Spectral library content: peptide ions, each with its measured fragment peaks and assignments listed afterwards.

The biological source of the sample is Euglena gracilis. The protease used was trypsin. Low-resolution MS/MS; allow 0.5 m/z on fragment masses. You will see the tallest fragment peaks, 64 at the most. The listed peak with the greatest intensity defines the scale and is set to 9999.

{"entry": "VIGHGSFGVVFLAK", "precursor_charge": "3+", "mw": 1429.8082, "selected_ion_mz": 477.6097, "ms2": [[218.1,1279,"y2"],[247.1,900],[294.1,974],[294.4,1044],[309.0,1197],[331.2,1733,"y3"],[335.7,1302],[337.2,826],[354.4,994],[360.2,829],[385.0,837],[407.2,857],[407.2,849,"b4"],[443.2,857],[445.3,755],[451.2,755],[452.2,1005],[468.2,888,"b10-H2O++"],[502.6,915],[506.3,861],[508.2,771],[510.7,1432],[523.3,884,"a6"],[543.2,994],[543.2,958],[551.3,1248,"b6"],[572.0,994],[577.3,4926,"y5"],[577.4,1240],[578.3,1393],[579.2,861],[581.3,818,"y11++"],[582.3,1025],[585.2,732],[592.8,892],[594.3,1068],[604.3,1056],[608.2,958],[608.3,771],[610.3,786,"y12++"],[618.3,1088],[657.3,896],[658.3,727],[660.7,720],[663.3,829],[666.4,880],[666.9,1084,"y13++"],[670.3,794],[680.3,763],[680.3,798,"b7-H2O"],[698.3,747,"b7"],[727.4,1182],[733.5,814,"y7"],[734.4,841],[755.4,9999,"b8"],[756.4,2230,"b8 13C"],[826.4,1213],[828.4,739],[854.4,884],[854.5,2390,"b9"],[855.4,1064,"b9 13C"],[856.4,1037],[880.5,794,"y8"],[1025.6,829]]}
Certainty: 99%

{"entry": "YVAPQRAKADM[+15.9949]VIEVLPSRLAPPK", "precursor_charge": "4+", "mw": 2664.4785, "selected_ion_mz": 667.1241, "ms2": [[263.1,2267,"b2"],[310.1,1723],[334.1,2287,"b3"],[341.2,3136,"y3"],[433.2,1738],[449.5,1768],[507.2,2597],[525.3,2613,"y5"],[527.7,1664],[542.8,2178],[575.4,1985],[583.8,1763],[598.2,1768],[602.3,2429],[613.3,2588],[627.7,2154],[634.8,1763],[636.3,1798],[638.6,2603],[638.9,1882],[639.1,1768],[639.1,1852],[639.3,3418],[642.3,2074],[648.9,1738],[660.4,3828,"y12++"],[664.7,1659],[684.2,1649],[711.0,1738],[717.8,1758],[718.4,3205],[721.4,2291],[730.9,2785],[732.6,1649],[737.4,2474],[747.9,1926],[757.4,2449],[758.0,1803],[758.6,2584],[761.4,2953],[761.4,1798],[761.7,2248],[769.7,2019],[775.7,7734,"b21+++"],[776.1,6128],[778.4,3412,"y21+++"],[778.8,2232],[794.9,2636,"b14++"],[799.1,4835],[801.8,4246],[802.1,5359,"y22+++"],[802.1,2578],[802.4,6413],[802.5,1639],[803.1,3863],[819.4,2222],[832.1,2080],[840.0,1753],[841.4,1654],[844.4,2015,"b15++"],[861.2,2207],[865.5,9999,"y8"],[866.5,1926,"y8 13C"],[866.5,1773]]}
Certainty: 98%